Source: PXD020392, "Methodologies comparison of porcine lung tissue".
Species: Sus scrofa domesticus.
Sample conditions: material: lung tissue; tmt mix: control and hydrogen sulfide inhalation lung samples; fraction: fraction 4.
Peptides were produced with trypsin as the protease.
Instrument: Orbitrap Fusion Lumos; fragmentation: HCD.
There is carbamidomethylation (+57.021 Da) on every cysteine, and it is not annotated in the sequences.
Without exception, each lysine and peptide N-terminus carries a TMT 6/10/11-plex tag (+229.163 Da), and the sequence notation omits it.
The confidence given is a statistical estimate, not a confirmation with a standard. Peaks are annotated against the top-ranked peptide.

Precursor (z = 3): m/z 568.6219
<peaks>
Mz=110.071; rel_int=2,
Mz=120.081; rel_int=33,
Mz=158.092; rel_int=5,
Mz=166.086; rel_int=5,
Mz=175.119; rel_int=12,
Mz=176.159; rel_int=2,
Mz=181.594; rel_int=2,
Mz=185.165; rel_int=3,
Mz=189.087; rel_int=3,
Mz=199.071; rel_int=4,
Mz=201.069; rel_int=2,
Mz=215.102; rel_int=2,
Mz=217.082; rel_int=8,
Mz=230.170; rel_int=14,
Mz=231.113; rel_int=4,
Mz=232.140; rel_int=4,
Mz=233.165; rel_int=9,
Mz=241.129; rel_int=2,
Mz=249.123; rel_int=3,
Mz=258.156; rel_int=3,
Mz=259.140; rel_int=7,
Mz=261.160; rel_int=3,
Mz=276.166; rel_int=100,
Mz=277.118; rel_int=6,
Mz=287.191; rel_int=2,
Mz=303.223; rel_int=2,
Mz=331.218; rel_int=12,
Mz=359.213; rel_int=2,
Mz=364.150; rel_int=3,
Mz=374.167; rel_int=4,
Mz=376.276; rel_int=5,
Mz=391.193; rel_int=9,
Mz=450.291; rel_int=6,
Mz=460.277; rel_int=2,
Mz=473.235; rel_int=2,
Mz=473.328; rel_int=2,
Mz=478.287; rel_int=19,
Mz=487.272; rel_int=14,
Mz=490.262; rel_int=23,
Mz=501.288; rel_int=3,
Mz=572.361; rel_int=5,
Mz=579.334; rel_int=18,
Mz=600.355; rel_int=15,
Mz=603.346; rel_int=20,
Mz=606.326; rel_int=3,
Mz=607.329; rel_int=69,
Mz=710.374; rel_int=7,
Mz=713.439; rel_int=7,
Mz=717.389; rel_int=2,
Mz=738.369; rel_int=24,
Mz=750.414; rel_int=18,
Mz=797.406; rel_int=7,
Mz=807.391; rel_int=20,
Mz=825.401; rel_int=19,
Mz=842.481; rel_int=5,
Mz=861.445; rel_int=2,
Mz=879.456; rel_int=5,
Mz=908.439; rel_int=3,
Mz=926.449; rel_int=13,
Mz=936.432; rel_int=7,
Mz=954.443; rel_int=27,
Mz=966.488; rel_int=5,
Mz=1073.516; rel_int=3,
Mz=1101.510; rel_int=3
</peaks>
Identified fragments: y1 +R = 175.119; y2 +T = 276.166; y3 +D = 391.193; y4 +V = 490.262; y5 +I = 603.346; y6 +F = 750.414; y7 +E = 879.456; y8 +S = 966.488; b1 +T = 331.218; b2 +F = 478.287; b3 +E = 607.329; b4 +M = 738.369; b5 +S = 825.401; b6 +E = 954.443; b7 +F = 1101.510; y1-NH3 = 158.092; y2-H2O = 258.156; y2-NH3 = 259.140; y3-NH3 = 374.167; y4-NH3 = 473.235; y7-H2O = 861.445; b2-H2O = 460.277; b5-H2O = 807.391; b6-H2O = 936.432; a1 = 303.223; a2 = 450.291; a3 = 579.334; a4 = 710.374; a5 = 797.406; a6 = 926.449; a7 = 1073.516; int(SE-CO) = 189.087; int(SE-H2O) = 199.071; int(VD) = 215.102; int(SE) = 217.082; int(FI-CO) = 233.165; int(FE-CO) = 249.123; int(FI) = 261.160; int(FE) = 277.118; int(SEF) = 364.150; F immonium = 120.081; cleaved tag = 230.170
Candidate sequences:
#1 TFEMSEFIVDTR (prob. 0.99)
Mods: only the fixed ones; Elemental formula: C73[13C]4H119N16[15N]O24S; Monoisotopic mass: 1702.8439 Da; Share of listed intensity explained: 86%; Bond coverage: 11 of 11